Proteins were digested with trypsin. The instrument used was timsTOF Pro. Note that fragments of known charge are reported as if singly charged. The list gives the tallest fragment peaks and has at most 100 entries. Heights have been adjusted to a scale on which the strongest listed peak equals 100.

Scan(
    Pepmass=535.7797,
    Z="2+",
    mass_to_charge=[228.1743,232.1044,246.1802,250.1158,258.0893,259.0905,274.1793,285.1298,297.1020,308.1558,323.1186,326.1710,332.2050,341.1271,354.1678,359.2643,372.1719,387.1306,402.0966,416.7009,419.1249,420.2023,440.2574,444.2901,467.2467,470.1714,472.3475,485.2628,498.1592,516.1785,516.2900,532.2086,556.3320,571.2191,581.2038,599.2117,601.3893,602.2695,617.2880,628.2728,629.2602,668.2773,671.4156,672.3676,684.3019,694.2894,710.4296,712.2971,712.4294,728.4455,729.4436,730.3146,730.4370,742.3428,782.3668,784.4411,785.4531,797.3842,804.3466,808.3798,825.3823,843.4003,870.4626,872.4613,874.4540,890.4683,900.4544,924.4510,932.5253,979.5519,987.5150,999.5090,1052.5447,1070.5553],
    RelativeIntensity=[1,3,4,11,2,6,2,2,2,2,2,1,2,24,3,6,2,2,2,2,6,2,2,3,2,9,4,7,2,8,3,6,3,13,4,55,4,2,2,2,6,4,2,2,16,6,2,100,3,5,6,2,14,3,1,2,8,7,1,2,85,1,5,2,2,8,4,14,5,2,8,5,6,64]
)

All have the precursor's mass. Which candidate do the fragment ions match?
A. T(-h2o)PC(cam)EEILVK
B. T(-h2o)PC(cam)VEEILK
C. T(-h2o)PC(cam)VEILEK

A (T(-h2o)PC(cam)EEILVK). A count of matched b and y ions gives 13 for A, 5 for B and 5 for C.

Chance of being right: 90%
Peaks accounted for: b6 at 712.30 | b7 at 825.38 | precursor at 1070.56 | b5 at 599.21 | b3 at 341.13 | a6 at 684.30 | b8 at 924.45 | y6 at 730.44 | a5 at 571.22 | b4 at 470.17 | y8 at 987.52 | y7 at 890.47 | int. PC(cam)EE at 516.18 | a7 at 797.38 | y8-H2O++ at 485.26 | y3 at 359.26 | int. PC(cam)EEI at 629.26 | int. C(cam)EE at 419.12 | int. EE at 259.09 | b6-H2O at 694.29 | int. C(cam)EEI at 532.21 | y2 at 246.18 | y5 at 601.39 | y4 at 472.35 | b5-H2O at 581.20 | y6-H2O at 712.43 | int. PC(cam)EEIL at 742.34 | y7-H2O at 872.46 | int. PC(cam) at 258.09 | int. PC(cam)E at 387.13 | b3-H2O at 323.12